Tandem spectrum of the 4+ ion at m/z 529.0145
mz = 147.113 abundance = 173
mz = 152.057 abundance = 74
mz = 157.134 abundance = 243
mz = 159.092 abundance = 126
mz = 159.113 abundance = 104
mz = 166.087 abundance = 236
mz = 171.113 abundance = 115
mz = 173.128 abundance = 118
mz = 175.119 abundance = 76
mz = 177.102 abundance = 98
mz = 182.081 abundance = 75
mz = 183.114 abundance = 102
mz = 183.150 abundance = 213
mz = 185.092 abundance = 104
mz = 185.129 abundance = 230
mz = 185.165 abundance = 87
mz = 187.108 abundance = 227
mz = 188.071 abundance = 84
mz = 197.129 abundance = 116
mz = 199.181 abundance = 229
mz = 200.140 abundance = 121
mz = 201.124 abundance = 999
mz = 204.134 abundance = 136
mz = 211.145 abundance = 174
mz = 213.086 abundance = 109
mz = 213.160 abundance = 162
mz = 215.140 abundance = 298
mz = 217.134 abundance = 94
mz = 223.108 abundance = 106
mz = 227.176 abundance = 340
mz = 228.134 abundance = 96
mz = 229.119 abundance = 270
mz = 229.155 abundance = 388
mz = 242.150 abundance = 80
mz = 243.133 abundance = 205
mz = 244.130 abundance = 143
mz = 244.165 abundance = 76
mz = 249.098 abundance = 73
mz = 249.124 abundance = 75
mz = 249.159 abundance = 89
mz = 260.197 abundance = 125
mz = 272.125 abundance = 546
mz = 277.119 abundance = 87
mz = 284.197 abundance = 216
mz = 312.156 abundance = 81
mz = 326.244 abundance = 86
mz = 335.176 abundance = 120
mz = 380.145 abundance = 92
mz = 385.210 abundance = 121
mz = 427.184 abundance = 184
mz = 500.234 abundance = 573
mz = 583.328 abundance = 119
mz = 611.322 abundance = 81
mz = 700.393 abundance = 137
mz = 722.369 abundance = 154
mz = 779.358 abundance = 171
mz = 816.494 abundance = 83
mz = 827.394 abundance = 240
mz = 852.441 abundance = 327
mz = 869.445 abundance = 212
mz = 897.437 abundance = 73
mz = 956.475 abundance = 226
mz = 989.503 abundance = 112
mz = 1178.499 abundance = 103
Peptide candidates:
1. [Carbamidomethyl]-VDIDVPDVDVHGPDWHLK (prob. 0.40)
Peak labels:
y_1: 147.113
y_2: 260.197
y_4: 583.328
y_7: 852.441
y_8: 989.503
b_2: 272.125
b_3: 385.210
b_4: 500.234
a_2: 244.130
int(DVP): 312.156
int(DVPD): 427.184
W immonium: 159.092

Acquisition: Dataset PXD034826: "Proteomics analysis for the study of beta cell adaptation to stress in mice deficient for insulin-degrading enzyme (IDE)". The sample derives from Mus musculus. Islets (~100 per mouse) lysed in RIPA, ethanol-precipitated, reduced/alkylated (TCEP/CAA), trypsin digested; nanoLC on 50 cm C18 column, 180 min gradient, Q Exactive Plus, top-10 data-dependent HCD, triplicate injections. Sample details: strain: NOD; material: pancreatic islets. Proteins were cut into peptides with trypsin. Fragment m/z values are singly charged equivalents where a charge could be assigned, and as recorded otherwise.